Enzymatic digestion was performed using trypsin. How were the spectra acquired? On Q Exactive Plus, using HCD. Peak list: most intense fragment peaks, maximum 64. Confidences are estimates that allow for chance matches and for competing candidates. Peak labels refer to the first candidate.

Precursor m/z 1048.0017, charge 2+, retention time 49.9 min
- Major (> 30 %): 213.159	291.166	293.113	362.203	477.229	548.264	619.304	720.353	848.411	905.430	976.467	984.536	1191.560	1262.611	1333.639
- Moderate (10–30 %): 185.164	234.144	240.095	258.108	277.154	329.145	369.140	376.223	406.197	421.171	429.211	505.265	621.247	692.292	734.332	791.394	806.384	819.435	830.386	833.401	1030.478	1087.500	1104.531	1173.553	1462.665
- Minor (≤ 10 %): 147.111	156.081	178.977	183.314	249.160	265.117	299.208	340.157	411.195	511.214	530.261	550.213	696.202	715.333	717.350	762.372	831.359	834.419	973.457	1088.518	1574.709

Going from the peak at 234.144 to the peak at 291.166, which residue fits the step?
With a residue mass of 57.021, glycine (G) matches the gap of 57.022.

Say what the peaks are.
147.111 y1+ | 234.144 y2+ | 291.166 y3+ | 362.203 y4+ | 477.229 y5+ | 548.264 y6+ | 619.304 y7+ | 720.353 y8+ | 791.394 y9+ | 848.411 y10+ | 905.430 y11+ | 976.467 y12+ | 1104.531 y13+ | 1191.560 y14+ | 1262.611 y15+ | 1333.639 y16+ | 1462.665 y17+ | 213.159 b2+ | 376.223 b3+ | 505.265 b4+ | 762.372 b6+ | 833.401 b7+ | 530.261 y6-H2O+ | 1087.500 y13-NH3+ | 973.457 b9-H2O+ | 1173.553 b11-NH3+ | 185.164 a2+ | 240.095 internal-EQ-H2O | 249.160 internal-LY-CO | 258.108 internal-EQ | 265.117 internal-YE-CO | 277.154 internal-LY | 293.113 internal-YE | 329.145 internal-QEA | 406.197 internal-LYE | 421.171 internal-YEQ | 550.213 internal-YEQE

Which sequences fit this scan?
VLYEQEAASQAGGATAADAGSK, probability 99%

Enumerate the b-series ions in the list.
b2, b3, b4, b6 and b7.